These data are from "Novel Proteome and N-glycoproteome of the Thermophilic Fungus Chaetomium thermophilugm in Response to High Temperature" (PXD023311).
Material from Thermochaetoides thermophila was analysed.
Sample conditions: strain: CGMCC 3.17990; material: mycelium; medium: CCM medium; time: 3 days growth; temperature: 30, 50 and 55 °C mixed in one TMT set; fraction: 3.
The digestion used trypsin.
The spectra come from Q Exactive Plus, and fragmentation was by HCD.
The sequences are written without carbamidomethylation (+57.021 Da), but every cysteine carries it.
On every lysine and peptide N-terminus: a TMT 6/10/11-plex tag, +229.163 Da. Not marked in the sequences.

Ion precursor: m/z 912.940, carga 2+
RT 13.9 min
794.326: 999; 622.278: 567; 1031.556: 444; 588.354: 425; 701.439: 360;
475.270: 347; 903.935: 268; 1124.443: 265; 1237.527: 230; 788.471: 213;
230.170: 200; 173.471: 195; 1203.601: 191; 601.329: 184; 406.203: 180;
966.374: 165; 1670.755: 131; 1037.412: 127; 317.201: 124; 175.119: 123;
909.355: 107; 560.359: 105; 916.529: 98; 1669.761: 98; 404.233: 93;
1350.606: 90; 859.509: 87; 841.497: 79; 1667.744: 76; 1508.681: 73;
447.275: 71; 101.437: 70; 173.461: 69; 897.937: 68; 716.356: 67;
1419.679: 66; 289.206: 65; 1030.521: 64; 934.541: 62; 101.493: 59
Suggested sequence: SSAILSAGN[+0.9840]GDSESGSR
Confidence: 99%
Alternatives: nothing close
Matched intensity: 84% | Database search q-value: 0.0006 | From protein: Serine/threonine-protein phosphatase (CTHT_0053250, G0SDW6) | Protein positions: 56-72 | Taxon: Chaetomium thermophilum | Neutral mass: 1823.865 Da | Order not fixed by the main ion series: G10-D11, S12-E13, S14-S16
Matched peaks:
mz,ion
175.119,y1 +R
406.203,y4 +SGS
622.278,y6 +SE
794.326,y8 +GD
909.355,y9 +N[+0.9840]
966.374,y10 +G
1037.412,y11 +A
1124.443,y12 +S
1237.527,y13 +L
1350.606,y14 +I
1508.681,y16 +SA
317.201,b1 +S
404.233,b2 +S
475.270,b3 +A
588.354,b4 +I
701.439,b5 +L
788.471,b6 +S
859.509,b7 +A
916.529,b8 +G
1031.556,b9 +N[+0.9840]
1203.601,b11 +GD
1419.679,b13 +SE
841.497,b7-18
289.206,a1
447.275,a3
560.359,a4
903.935,p-18^2
230.170,tag ion